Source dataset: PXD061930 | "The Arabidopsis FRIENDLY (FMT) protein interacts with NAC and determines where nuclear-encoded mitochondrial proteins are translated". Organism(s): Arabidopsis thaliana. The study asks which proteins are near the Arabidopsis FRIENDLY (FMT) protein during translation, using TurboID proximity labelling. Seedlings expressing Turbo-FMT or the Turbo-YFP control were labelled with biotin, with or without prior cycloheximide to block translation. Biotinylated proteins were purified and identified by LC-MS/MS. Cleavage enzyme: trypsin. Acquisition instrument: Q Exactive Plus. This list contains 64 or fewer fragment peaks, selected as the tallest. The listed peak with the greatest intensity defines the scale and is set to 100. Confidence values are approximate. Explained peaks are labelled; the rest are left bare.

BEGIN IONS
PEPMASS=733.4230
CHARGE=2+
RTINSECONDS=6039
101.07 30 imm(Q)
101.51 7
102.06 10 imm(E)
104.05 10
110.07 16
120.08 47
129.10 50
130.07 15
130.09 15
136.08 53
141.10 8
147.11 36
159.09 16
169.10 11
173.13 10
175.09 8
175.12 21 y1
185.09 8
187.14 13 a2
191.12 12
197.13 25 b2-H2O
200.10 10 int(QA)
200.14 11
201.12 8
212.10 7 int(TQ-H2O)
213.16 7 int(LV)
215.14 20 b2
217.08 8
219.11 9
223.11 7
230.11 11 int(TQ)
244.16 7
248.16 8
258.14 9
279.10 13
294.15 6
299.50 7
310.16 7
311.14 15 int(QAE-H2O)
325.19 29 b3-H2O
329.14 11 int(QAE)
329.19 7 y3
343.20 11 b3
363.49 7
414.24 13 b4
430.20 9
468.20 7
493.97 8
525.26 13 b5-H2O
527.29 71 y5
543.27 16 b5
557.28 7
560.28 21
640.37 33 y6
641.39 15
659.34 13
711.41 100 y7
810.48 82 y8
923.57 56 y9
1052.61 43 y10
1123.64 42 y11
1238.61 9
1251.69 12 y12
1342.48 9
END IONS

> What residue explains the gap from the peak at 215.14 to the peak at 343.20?
The gap is 128.06, which matches glutamine (Q), residue mass 128.06.

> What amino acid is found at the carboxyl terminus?
Arginine, symbol R.

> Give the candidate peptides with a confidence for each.
1) LTQAELVALPTGPR - 99%